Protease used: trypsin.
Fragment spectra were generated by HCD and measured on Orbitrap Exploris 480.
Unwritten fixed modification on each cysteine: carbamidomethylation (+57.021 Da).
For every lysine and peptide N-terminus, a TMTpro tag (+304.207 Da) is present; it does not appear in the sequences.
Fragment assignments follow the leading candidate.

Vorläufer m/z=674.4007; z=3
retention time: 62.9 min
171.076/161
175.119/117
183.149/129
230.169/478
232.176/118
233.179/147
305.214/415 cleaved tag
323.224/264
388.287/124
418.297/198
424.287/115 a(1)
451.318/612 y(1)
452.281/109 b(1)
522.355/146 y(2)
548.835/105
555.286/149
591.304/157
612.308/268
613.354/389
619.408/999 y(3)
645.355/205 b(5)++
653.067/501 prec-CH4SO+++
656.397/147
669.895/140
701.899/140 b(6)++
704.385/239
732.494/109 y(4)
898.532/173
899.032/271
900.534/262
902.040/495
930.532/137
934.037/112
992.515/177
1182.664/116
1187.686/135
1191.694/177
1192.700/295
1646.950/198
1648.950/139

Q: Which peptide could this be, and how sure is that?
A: FKEM[Oxidation]ELPAK [confident, 99%]

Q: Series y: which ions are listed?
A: y1, y2, y3 and y4.

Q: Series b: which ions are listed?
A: b1, b5 and b6.

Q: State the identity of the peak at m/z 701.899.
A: m/z 701.899 is assigned as b(6)++, that is, the first 6 residues (FKEMEL), charge 2+.

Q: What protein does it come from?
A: Plectin (PLEC, Q15149), residues 461 to 469.